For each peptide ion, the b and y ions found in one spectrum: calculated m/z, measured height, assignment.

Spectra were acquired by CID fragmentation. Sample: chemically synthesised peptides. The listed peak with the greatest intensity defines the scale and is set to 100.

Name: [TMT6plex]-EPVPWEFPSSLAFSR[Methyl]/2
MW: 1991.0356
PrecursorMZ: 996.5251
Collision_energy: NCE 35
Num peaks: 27
359.213 26 b1
456.266 14 b2
494.272 2 y4
555.334 43 b3
607.356 2 y5
652.387 1 b4
694.388 2 y6
719.362 18 y12(2+)
768.896 2 y13(2+)
781.420 2 y7
817.422 4 y14(2+)
838.466 8 b5
878.473 38 y8
967.509 26 b6
1025.542 38 y9
1114.577 21 b7
1154.584 16 y10
1211.630 1 b8
1298.662 1 b9
1340.663 5 y11
1437.716 100 y12
1498.778 3 b11
1536.785 3 y13
1569.815 3 b12
1633.837 62 y14
1716.883 2 b13
1803.916 3 b14

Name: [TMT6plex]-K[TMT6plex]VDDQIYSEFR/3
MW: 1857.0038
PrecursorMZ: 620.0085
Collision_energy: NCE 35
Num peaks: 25
175.119 1 y1
294.218 4 b1(2+)
322.187 55 y2
343.752 3 b2(2+)
401.265 67 b3(2+)
458.779 88 b4(2+)
522.808 27 b5(2+)
538.262 4 y4
579.350 41 b6(2+)
587.428 3 b1
660.882 31 b7(2+)
686.497 1 b2
701.325 13 y5
704.398 15 b8(2+)
768.919 100 b9(2+)
801.523 3 b3
814.409 8 y6
842.453 15 b10(2+)
916.550 4 b4
942.468 33 y7
1044.609 2 b5
1057.495 19 y8
1157.693 2 b6
1172.522 3 y9
1271.590 2 y10

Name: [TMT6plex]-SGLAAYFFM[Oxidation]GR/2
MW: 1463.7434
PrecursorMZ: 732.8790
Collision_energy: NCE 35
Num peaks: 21
232.140 4 y2
317.202 29 b1
374.224 25 b2
379.176 4 y3
454.210 11 y7(2+)
487.308 68 b3
489.729 32 y8(2+)
526.244 100 y4
558.345 71 b4
629.382 86 b5
673.313 21 y5
792.445 79 b6
836.376 32 y6
907.413 46 y7
939.514 64 b7
978.450 43 y8
1086.582 43 b8
1091.534 11 y9
1148.556 25 y10
1233.618 14 b9
1290.639 21 b10

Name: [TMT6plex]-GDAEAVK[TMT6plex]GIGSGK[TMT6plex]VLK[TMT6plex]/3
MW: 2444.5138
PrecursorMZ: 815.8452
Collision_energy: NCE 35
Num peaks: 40
287.192 2 b1
376.276 32 y1
402.219 32 b2
473.256 9 b3
489.360 18 y2
501.857 5 y5(2+)
545.373 5 y6(2+)
565.335 16 b7(2+)
573.884 23 y7(2+)
588.428 25 y3
593.845 25 b8(2+)
602.298 26 b4
630.426 7 y8(2+)
650.387 19 b9(2+)
658.937 14 y9(2+)
673.335 19 b5
678.898 12 b10(2+)
722.414 7 b11(2+)
750.925 7 b12(2+)
772.404 21 b6
837.566 23 y10(2+)
887.100 12 y11(2+)
922.619 51 y12(2+)
929.554 21 b13(2+)
945.686 12 y4
979.088 19 b14(2+)
987.140 14 y13(2+)
1002.708 12 y5
1022.659 81 y14(2+)
1035.630 33 b15(2+)
1080.172 7 y15(2+)
1089.740 9 y6
1129.662 14 b7
1146.761 100 y7
1186.683 5 b8
1259.845 4 y8
1299.767 9 b9
1316.867 19 y9
1356.789 4 b10
1674.125 2 y10

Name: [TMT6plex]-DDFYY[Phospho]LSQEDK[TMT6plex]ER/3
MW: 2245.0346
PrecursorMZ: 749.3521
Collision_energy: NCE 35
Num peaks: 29
304.162 6 y2
331.213 61 y3(2+)
345.197 23 b1
388.727 20 y4(2+)
453.248 8 y5(2+)
460.224 64 b2
517.277 7 y6(2+)
560.793 12 y7(2+)
607.292 14 b3
617.335 14 y8(2+)
661.419 16 y3
738.850 41 y9(2+)
770.356 24 b4
776.446 9 y4
820.382 19 y10(2+)
893.916 100 y11(2+)
905.489 6 y5
951.430 40 y12(2+)
971.947 14 b11(2+)
1013.385 18 b5
1033.548 5 y6
1036.469 93 b12(2+)
1120.580 6 y7
1126.470 12 b6
1213.502 1 b7
1233.664 1 y8
1341.560 14 b8
1470.603 8 b9
1585.630 10 b10

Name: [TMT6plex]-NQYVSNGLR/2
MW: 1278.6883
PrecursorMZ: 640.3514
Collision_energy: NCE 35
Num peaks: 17
230.137 26 y4(2+)
288.203 2 y2
344.213 37 b1
345.224 16 y3
459.267 13 y4
468.749 2 y8(2+)
472.272 66 b2
546.299 36 y5
635.335 12 b3
645.368 19 y6
734.403 100 b4
808.431 53 y7
821.435 31 b5
935.478 30 b6
936.490 60 y8
992.500 51 b7
1105.584 59 b8

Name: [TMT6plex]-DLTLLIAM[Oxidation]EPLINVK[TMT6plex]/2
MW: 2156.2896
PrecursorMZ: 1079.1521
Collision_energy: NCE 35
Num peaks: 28
345.197 8 b1
376.276 11 y1
458.281 8 b2
475.344 7 y2
559.329 21 b3
589.387 26 y3
672.413 49 b4
702.471 9 y4
785.497 100 b5
815.555 3 y5
898.581 85 b6
912.608 86 y6
969.618 54 b7
1041.651 20 y7
1116.654 13 b8
1188.686 22 y8
1245.696 38 b9
1259.723 57 y9
1342.749 1 b10
1372.807 28 y10
1455.833 5 b11
1485.891 14 y11
1568.917 9 b12
1598.975 5 y12
1682.960 3 b13
1700.023 3 y13
1782.028 6 b14
1813.107 2 y14

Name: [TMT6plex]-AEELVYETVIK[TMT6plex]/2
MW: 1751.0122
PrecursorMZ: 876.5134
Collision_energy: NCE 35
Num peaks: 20
301.207 9 b1
376.276 47 y1
430.250 21 b2
489.360 43 y2
559.292 52 b3
588.428 19 y3
672.377 64 b4
689.476 49 y4
771.445 100 b5
818.518 36 y5
934.508 27 b6
981.582 90 y6
1063.551 45 b7
1080.650 45 y7
1164.599 22 b8
1193.734 29 y8
1263.667 12 b9
1322.777 20 y9
1376.751 30 b10
1451.819 12 y10

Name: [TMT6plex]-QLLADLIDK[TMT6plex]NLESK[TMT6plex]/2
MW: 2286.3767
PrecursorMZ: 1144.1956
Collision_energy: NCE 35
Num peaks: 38
358.229 12 b1
376.276 4 y1
463.308 16 y2
471.313 17 b2
584.397 22 b3
592.350 7 y3
646.385 2 y7(2+)
655.434 14 b4
702.927 1 y8(2+)
705.434 6 y4
734.961 2 b9(2+)
759.469 46 y9(2+)
770.461 73 b5
791.982 4 b10(2+)
816.982 5 y10(2+)
819.477 13 y5
848.524 3 b11(2+)
852.501 5 y11(2+)
883.545 26 b6
909.043 6 y12(2+)
913.045 7 b12(2+)
956.561 7 b13(2+)
965.585 20 y13(2+)
996.629 17 b7
1111.656 89 b8
1176.735 100 y6
1291.762 27 y7
1404.846 15 y8
1468.914 9 b9
1517.930 43 y9
1582.957 6 b10
1632.957 14 y10
1696.041 6 b11
1703.994 16 y11
1817.078 8 y12
1825.083 13 b12
1912.116 3 b13
1930.162 7 y13

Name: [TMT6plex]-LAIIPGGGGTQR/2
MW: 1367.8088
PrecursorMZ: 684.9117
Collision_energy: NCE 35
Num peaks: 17
343.254 23 b1
414.291 32 b2
518.268 1 y5
527.375 60 b3
575.290 2 y6
632.311 5 y7
640.460 83 b4
729.364 100 y8
794.534 1 b6
842.448 34 y9
851.555 1 b7
908.577 2 b8
955.532 21 y10
965.598 1 b9
1026.569 38 y11
1066.646 2 b10
1194.704 4 b11

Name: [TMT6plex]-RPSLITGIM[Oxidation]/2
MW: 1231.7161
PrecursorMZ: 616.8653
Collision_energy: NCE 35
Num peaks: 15
279.137 2 y2
336.159 1 y3
386.271 10 b1
398.766 4 b5(2+)
437.206 7 y4
449.290 5 b6(2+)
477.800 33 b7(2+)
534.342 100 b8(2+)
550.291 2 y5
683.440 4 b4
796.524 15 b5
847.459 8 y8
897.572 8 b6
954.593 12 b7
1067.677 15 b8

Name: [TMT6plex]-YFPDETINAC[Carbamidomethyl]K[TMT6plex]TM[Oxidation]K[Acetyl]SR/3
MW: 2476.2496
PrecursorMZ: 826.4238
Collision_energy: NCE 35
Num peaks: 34
262.151 2 y2
393.234 53 b1
432.257 5 y3
519.302 4 y6(2+)
540.302 59 b2
579.292 1 y4
599.318 8 y7(2+)
634.836 10 y8(2+)
637.355 3 b3
680.340 7 y5
691.858 13 y9(2+)
748.400 7 y10(2+)
752.382 100 b4
798.924 75 y11(2+)
863.445 92 y12(2+)
881.424 35 b5
899.466 31 b11(2+)
920.958 7 y13(2+)
949.990 20 b12(2+)
969.485 72 y14(2+)
982.472 18 b6
1023.507 11 b13(2+)
1037.598 9 y6
1043.019 57 y15(2+)
1095.556 11 b7
1108.560 12 b14(2+)
1152.076 27 b15(2+)
1197.628 3 y7
1209.599 8 b8
1268.665 3 y8
1280.636 5 b9
1382.708 5 y9
1440.667 2 b10
1495.792 4 y10